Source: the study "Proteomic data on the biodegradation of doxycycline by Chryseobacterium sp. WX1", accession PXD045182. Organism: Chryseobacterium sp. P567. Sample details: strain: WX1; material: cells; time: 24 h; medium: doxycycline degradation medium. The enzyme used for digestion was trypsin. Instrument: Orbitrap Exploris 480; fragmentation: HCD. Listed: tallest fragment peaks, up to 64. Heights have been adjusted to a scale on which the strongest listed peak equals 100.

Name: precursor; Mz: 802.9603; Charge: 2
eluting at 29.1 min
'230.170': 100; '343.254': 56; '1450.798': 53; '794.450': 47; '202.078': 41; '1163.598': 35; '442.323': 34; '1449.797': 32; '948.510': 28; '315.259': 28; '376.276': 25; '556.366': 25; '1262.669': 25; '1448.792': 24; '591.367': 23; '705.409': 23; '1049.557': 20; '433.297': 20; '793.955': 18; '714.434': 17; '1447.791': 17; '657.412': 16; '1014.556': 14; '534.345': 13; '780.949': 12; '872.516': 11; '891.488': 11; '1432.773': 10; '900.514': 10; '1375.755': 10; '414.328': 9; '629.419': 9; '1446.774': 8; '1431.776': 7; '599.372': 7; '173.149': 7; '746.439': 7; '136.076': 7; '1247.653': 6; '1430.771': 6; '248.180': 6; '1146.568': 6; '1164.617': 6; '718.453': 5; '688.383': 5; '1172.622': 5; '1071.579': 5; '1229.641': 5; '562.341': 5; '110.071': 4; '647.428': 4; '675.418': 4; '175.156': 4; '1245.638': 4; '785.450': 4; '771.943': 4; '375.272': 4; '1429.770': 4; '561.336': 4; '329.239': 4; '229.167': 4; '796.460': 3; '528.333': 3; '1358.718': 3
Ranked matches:
1. (+229.16)-LVNTGWNGTGK(+229.16) | high
Mods: a TMT 6/10/11-plex tag on the N-terminus and a TMT 6/10/11-plex tag on K11
Formula: C66[13C]8H119N17[15N]2O20
Theoretical neutral mass: 1603.9088 Da
Precursor error: -1.7 ppm
Bonds covered: 10 of 10
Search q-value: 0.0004
Precursor neutral mass: 1603.906 Da
Order not shown by the fragments: none
Matched peaks:
'230.170': 100 [cleaved tag]; '343.254': 56 [b1]; '1450.798': 53 [none]; '794.450': 47 [p-NH3++]; '202.078': 41 [none]; '1163.598': 35 [y9]; '442.323': 34 [b2]; '1449.797': 32 [none]; '948.510': 28 [y7]; '315.259': 28 [a1]; '376.276': 25 [y1]; '556.366': 25 [b3]; '1262.669': 25 [y10]; '1448.792': 24 [none]; '591.367': 23 [y4]; '705.409': 23 [y5]; '1049.557': 20 [y8]; '433.297': 20 [y2]; '793.955': 18 [p-H2O++]; '714.434': 17 [b5]; '1447.791': 17 [none]; '657.412': 16 [b4]; '1014.556': 14 [b7]; '534.345': 13 [y3]; '780.949': 12 [none]; '872.516': 11 [a6]; '891.488': 11 [y6]; '1432.773': 10 [none]; '900.514': 10 [b6]; '1375.755': 10 [none]; '414.328': 9 [a2]; '629.419': 9 [a4]; '1446.774': 8 [none]; '1431.776': 7 [none]; '599.372': 7 [none]; '173.149': 7 [none]; '746.439': 7 [none]; '136.076': 7 [none]; '1247.653': 6 [none]; '1430.771': 6 [none]; '248.180': 6 [none]; '1146.568': 6 [y9-NH3]; '1164.617': 6 [none]; '718.453': 5 [none]; '688.383': 5 [y5-NH3]; '1172.622': 5 [b9]; '1071.579': 5 [b8]; '1229.641': 5 [b10]; '562.341': 5 [none]; '110.071': 4 [none]; '647.428': 4 [none]; '675.418': 4 [none]; '175.156': 4 [none]; '1245.638': 4 [y10-NH3]; '785.450': 4 [none]; '771.943': 4 [none]; '375.272': 4 [none]; '1429.770': 4 [none]; '561.336': 4 [none]; '329.239': 4 [none]; '229.167': 4 [none]; '796.460': 3 [none]; '528.333': 3 [none]; '1358.718': 3 [none]